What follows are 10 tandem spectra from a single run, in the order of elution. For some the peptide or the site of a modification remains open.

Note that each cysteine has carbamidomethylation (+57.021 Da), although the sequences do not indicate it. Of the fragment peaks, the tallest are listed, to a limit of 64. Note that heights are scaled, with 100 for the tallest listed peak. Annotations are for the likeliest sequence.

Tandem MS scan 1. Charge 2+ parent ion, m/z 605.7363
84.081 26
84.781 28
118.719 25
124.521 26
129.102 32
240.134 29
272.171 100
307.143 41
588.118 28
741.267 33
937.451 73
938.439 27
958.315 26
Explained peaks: nothing assigned
Hits: no reliable match

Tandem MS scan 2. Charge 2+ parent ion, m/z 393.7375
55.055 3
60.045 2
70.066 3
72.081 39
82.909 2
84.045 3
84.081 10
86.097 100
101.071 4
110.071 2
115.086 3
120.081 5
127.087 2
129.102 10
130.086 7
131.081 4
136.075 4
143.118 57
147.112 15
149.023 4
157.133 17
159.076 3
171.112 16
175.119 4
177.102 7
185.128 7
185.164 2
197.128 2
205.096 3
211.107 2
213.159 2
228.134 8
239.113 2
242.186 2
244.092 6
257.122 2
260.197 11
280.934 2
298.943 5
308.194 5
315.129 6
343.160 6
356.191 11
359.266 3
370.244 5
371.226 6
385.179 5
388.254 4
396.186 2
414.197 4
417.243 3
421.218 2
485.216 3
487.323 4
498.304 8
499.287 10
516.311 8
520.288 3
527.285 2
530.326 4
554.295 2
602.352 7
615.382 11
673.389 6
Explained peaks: y1 +K 147.112, y2 +L 260.197, y3 +V 359.266, y4 +Q 487.323, y5 +D 602.352, y6 +A 673.389, b2 +LA 185.128, b5 +DQV 527.285, y1-H2O 129.102, y1-NH3 130.086, y2-H2O 242.186, a2 157.133, a5 499.287, internal VL-CO 185.164, internal VL 213.159, internal QV 228.134, internal DQ 244.092, internal ADQ 315.129, internal DQV 343.160, internal ADQV 414.197, immonium V 72.081, immonium Q-NH3 84.045, immonium K-NH3 84.081, immonium L/I 86.097, immonium Q 101.071
Hits:
1) LADQVLK, probability 90%
Share of listed intensity explained: 57%; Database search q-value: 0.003; Stretches of unproven order: none

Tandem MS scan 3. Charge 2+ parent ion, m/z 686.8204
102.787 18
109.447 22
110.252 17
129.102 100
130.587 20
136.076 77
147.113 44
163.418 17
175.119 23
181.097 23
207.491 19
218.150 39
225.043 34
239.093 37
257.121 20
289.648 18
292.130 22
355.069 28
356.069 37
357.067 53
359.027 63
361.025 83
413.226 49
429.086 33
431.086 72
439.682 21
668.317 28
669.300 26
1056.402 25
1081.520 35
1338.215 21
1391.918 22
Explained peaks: nothing assigned
Hits: unknown

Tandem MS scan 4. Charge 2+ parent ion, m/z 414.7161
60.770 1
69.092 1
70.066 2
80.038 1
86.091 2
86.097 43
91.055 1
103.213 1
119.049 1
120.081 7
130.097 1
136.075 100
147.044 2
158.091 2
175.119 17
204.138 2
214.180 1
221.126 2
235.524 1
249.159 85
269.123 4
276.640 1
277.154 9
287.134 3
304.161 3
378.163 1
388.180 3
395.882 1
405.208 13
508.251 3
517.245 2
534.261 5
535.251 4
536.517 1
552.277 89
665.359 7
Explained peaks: y6 665.359, b5 535.251, y2-NH3 277.154, b5-H2O 517.245, immonium F 120.081, immonium Y 136.075
Hits:
1) YGGEKFK, probability 25%

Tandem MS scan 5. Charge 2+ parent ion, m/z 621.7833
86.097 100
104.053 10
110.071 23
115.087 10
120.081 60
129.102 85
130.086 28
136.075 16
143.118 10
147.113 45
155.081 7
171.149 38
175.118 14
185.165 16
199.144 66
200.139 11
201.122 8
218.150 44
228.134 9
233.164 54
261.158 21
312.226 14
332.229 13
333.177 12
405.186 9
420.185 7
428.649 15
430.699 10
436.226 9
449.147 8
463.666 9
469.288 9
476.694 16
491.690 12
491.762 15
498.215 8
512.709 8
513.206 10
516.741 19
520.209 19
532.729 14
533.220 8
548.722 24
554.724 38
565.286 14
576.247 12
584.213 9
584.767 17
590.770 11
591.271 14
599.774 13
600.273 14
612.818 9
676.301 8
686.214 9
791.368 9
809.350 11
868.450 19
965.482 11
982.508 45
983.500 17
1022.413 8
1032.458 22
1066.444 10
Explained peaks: nothing assigned
Hits: none found

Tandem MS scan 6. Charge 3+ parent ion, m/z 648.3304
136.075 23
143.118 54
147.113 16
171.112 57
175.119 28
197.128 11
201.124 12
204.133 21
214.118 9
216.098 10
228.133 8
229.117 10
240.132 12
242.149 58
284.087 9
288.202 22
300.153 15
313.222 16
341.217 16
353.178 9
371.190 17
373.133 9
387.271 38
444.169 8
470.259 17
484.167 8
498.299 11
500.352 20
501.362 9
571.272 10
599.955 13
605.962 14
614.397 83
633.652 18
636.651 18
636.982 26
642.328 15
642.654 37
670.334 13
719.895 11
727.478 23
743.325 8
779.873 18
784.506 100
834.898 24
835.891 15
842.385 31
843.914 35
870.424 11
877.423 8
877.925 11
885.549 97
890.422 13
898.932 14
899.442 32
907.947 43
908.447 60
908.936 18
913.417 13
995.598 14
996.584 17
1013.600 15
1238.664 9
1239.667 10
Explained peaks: nothing assigned
Hits: no confident match

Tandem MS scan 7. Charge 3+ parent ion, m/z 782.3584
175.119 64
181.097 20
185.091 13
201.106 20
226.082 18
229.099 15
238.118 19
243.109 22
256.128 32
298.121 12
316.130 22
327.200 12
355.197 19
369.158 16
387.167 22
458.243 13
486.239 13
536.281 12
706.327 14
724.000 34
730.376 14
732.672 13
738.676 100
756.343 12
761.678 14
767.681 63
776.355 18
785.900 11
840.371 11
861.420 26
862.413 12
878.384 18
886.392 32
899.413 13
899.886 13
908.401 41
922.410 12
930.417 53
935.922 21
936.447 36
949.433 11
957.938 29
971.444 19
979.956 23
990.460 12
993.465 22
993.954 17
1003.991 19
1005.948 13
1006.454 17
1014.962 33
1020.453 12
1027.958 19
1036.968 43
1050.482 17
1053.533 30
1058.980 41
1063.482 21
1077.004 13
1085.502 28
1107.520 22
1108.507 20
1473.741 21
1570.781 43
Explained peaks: nothing assigned
Hits: not identified

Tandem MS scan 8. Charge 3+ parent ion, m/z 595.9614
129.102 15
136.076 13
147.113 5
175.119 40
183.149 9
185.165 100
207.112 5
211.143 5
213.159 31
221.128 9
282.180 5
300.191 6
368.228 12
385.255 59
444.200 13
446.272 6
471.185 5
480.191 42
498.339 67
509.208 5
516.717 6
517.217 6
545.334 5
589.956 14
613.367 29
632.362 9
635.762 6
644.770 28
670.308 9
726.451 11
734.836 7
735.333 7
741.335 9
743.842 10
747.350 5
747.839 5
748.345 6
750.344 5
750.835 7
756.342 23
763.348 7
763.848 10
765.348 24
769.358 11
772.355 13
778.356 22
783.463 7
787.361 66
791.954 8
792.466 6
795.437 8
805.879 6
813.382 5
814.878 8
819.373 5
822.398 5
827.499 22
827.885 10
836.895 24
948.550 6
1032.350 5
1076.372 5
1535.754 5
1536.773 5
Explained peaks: nothing assigned
Hits: unassigned

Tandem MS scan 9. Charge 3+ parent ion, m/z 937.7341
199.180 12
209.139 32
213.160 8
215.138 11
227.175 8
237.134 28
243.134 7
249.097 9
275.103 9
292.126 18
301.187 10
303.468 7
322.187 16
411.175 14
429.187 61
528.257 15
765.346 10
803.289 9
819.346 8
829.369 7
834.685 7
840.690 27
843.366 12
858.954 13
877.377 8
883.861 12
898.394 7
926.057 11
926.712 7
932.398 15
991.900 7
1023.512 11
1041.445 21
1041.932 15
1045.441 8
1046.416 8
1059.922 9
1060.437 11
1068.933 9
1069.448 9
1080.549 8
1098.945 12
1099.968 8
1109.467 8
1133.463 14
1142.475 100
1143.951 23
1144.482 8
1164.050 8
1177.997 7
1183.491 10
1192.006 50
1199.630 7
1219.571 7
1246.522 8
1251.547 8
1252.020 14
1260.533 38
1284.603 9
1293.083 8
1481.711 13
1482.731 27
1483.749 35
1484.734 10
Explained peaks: nothing assigned
Hits: no confident match

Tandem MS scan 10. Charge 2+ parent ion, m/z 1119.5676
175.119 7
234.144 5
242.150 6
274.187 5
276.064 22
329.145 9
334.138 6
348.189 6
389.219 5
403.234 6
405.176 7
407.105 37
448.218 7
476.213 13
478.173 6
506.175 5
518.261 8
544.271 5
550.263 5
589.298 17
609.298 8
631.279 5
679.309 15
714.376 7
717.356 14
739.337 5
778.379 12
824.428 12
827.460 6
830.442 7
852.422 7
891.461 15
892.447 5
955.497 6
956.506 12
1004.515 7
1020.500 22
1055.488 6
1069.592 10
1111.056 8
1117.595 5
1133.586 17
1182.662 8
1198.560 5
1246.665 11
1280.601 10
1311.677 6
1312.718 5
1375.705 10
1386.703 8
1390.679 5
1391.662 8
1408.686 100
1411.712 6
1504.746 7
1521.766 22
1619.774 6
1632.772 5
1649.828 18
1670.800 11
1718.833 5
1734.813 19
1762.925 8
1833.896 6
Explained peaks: nothing assigned
Hits: unknown
Some peaks fit a peptide that may have been co-isolated: CDMVDDEELLELVEM[Oxidation]EVR, charge 2, m/z 1120.49; its peaks: y1 175.119, y2 274.187, b2 276.064, b3 407.105, b4 506.175, y4 550.263, y5 679.309, y6 778.379, y7 891.461, y8 1020.500, y9 1133.586, y10 1246.665, y11 1375.705, y13 1619.774, y14 1734.813

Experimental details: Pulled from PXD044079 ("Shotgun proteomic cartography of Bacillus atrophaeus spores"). Sample source (organism): Bacillus atrophaeus ATCC 9372. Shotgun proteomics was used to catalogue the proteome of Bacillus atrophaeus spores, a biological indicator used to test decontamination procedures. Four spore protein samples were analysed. Sample details: strain: ATCC 9372; material: spores; extract: SDS-PAGE single band, trypsin digest. Proteolytic enzyme: trypsin. For these measurements the instrument was Q Exactive HF.